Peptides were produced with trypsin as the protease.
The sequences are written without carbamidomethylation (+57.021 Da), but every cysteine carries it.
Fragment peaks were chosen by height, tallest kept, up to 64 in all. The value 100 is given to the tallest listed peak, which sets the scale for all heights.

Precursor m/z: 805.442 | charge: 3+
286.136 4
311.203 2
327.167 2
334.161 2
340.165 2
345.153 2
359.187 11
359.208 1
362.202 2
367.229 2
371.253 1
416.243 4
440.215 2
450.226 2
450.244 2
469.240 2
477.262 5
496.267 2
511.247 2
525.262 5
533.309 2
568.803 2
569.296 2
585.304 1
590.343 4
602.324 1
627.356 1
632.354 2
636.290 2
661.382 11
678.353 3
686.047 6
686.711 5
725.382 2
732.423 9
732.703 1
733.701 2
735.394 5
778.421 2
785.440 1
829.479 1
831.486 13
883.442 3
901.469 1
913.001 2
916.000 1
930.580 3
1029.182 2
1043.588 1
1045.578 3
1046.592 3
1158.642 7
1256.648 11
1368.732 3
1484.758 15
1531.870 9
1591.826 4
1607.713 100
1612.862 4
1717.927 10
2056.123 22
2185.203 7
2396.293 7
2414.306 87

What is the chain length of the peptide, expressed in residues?
Number of residues: 23.

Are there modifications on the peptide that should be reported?
The answer is no.

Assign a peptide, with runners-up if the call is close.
{"TKEPGALGEPLYLDVVAALKDSK": "99%"}

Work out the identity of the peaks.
{"precursor": 2414.306, "y20": 2056.123, "b14": 1484.758, "y8": 831.486, "b3": 359.187, "y6": 661.382, "b12": 1256.648, "y16": 1717.927, "y7": 732.423, "y14": 1531.870, "y11": 1158.642, "y21": 2185.203, "y20(3+)": 686.047, "y4": 477.262, "int(PGALGE)": 525.262, "y5": 590.343, "y8(2+)": 416.243, "b9": 883.442, "y9": 930.580, "y10": 1045.578, "b18(2+)": 913.001, "y17(2+)": 916.000}